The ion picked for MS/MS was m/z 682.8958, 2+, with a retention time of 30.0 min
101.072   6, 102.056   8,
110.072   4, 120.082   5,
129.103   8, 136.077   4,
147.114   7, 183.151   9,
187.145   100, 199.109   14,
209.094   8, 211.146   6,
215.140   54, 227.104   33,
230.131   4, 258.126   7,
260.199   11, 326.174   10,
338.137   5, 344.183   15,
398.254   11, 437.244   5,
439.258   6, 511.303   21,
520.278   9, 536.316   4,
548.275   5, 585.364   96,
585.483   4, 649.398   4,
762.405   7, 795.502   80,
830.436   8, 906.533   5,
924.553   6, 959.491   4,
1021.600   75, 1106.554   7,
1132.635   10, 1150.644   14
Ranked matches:
1) TIEPEPIPLDLK, fairly confident
Elemental formula: C63H105N13O20
Calculated mass: 1363.7599 Da
Error: +12.6 ppm
Intensity explained: 89%
Bond coverage: 7 of 11
Stretches of unproven order: T1-I2, P6-I7, P8-D10
Fragment ions:
101.072   6 unassigned, 102.056   8 E immonium,
110.072   4 unassigned, 120.082   5 unassigned,
129.103   8 y1-H2O, 136.077   4 unassigned,
147.114   7 y1, 183.151   9 PI-CO internal,
187.145   100 a2, 199.109   14 EP-CO internal,
209.094   8 EP-H2O internal, 211.146   6 PI internal,
215.140   54 b2, 227.104   33 EP internal,
230.131   4 unassigned, 258.126   7 unassigned,
260.199   11 y2, 326.174   10 b3-H2O,
338.137   5 unassigned, 344.183   15 b3,
398.254   11 y7^2, 437.244   5 PEPI internal,
439.258   6 IPLD internal, 511.303   21 y9^2,
520.278   9 unassigned, 536.316   4 unassigned,
548.275   5 unassigned, 585.364   96 y5,
585.483   4 unassigned, 649.398   4 PIPLDL internal,
762.405   7 b7-H2O, 795.502   80 y7,
830.436   8 unassigned, 906.533   5 y8-H2O,
924.553   6 y8, 959.491   4 unassigned,
1021.600   75 y9, 1106.554   7 unassigned,
1132.635   10 y10-H2O, 1150.644   14 y10

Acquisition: Experimental condition: material: cells; genotype: wild type; treatment: electron donor: ethanol; dose: 20 mM; medium: sulfate basal medium with cobalt and vitamin B12; time: mid-exponential phase. The sample was digested using trypsin. Mass spectrometer: Orbitrap Exploris 480. Fragmentation method: HCD.